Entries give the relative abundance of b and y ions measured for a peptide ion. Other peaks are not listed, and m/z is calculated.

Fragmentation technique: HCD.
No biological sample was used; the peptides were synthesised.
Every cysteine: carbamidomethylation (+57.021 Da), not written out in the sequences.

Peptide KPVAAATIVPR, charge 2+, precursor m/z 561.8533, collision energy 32
175.119 40 y_1
226.155 230 b_2
272.172 120 y_2
325.223 210 b_3
371.240 80 y_3
396.261 170 b_4
467.298 120 b_5
484.324 90 y_4
497.806 450 y_10²⁺
538.335 70 b_6
585.372 270 y_5
639.382 30 b_7
656.409 390 y_6
727.446 480 y_7
752.466 30 b_8
798.483 999 y_8
851.535 40 b_9
897.552 539 y_9
994.604 809 y_10

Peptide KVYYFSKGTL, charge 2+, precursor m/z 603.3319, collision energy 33
132.102 200 y_1
228.171 466 b_2
233.150 200 y_2
391.234 266 b_3
418.266 866 y_4
505.298 866 y_5
537.785 200 b_9²⁺
554.297 133 b_4
652.366 799 y_6
701.366 67 b_5
788.398 67 b_6
815.430 666 y_7
916.493 133 b_7
978.493 999 y_8
1077.562 400 y_9

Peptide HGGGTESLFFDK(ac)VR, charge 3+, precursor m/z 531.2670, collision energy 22
175.119 80 y_1
274.187 40 y_2
313.630 50 b_7²⁺
353.698 210 y_5²⁺
370.172 150 b_8²⁺
427.232 430 y_6²⁺
443.706 160 b_9²⁺
444.293 120 y_3
483.774 80 y_7²⁺
539.221 130 b_6
559.320 519 y_4
626.253 390 b_7
706.388 999 y_5
739.337 769 b_8
853.457 719 y_6
886.405 280 b_9

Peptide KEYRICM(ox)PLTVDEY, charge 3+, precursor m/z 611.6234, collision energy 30
182.081 999 y_1
258.145 20 b_2
311.124 30 y_2
426.151 30 y_3
499.233 70 b_7²⁺
547.760 50 b_8²⁺
577.309 20 b_4
604.302 300 b_9²⁺
654.826 300 b_10²⁺
704.360 100 b_11²⁺
761.873 410 b_12²⁺
826.395 270 b_13²⁺
850.424 30 b_6
997.459 70 b_7
1207.596 20 b_9

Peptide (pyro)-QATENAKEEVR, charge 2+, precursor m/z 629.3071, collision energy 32
175.119 599 y_1
274.187 500 y_2
284.124 210 b_3
366.206 150 y_6²⁺
403.230 430 y_3
413.167 150 b_4
423.227 370 y_7²⁺
487.749 180 y_8²⁺
527.210 130 b_5
532.273 999 y_4
538.273 280 y_9²⁺
598.247 400 b_6
660.367 739 y_5
731.405 589 y_6
845.448 460 y_7
974.490 150 y_8

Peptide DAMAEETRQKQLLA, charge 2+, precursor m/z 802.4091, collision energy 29
187.071 380 b_2
203.139 130 y_2
316.223 40 y_3
318.112 779 b_3
389.149 400 b_4
444.282 90 y_4
518.192 190 b_5
572.377 70 y_5
580.772 60 b_10²⁺
643.857 170 y_11²⁺
644.801 959 b_11²⁺
647.234 70 b_6
701.343 999 b_12²⁺
709.377 210 y_12²⁺
744.896 170 y_13²⁺
748.282 30 b_7
757.885 519 b_13²⁺
856.536 80 y_7
904.383 200 b_8
957.584 220 y_8
1032.442 220 b_9
1086.627 170 y_9
1160.536 460 b_10
1215.669 230 y_10
1286.706 240 y_11
1288.595 100 b_11
1401.679 40 b_12

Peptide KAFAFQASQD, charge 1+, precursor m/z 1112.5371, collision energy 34
200.139 140 b_2
262.103 240 y_2
347.208 390 b_3
349.135 190 y_3
420.173 160 y_4
548.231 180 y_5
565.313 999 b_5
693.372 719 b_6
695.299 130 y_6
764.409 729 b_7
766.337 30 y_7
851.441 330 b_8
913.405 40 y_8
979.500 230 b_9

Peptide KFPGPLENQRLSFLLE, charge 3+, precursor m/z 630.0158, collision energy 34
148.060 999 y_1
261.145 450 y_2
276.171 100 b_2
374.229 10 y_3
385.216 10 b_7²⁺
430.245 20 b_4
503.290 30 y_8²⁺
584.317 20 b_10²⁺
608.329 20 y_5
640.859 20 b_11²⁺
684.375 90 b_12²⁺
757.909 370 b_13²⁺
758.412 260 y_13²⁺
806.938 30 y_14²⁺
814.451 410 b_14²⁺
870.993 80 b_15²⁺

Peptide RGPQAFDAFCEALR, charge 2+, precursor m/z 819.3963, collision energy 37
175.119 919 y_1
288.203 90 y_2
359.240 360 y_3
422.209 130 b_8²⁺
439.241 70 b_4
488.283 60 y_4
495.743 90 b_9²⁺
510.278 80 b_5
648.313 110 y_5
657.347 90 b_6
772.374 929 b_7
843.411 360 b_8
866.419 999 y_7
981.446 120 y_8
990.479 330 b_9
1128.514 180 y_9
1150.510 70 b_10
1199.551 160 y_10
1279.552 260 b_11
1350.590 140 b_12
1424.663 160 y_12
1463.674 70 b_13
1481.684 250 y_13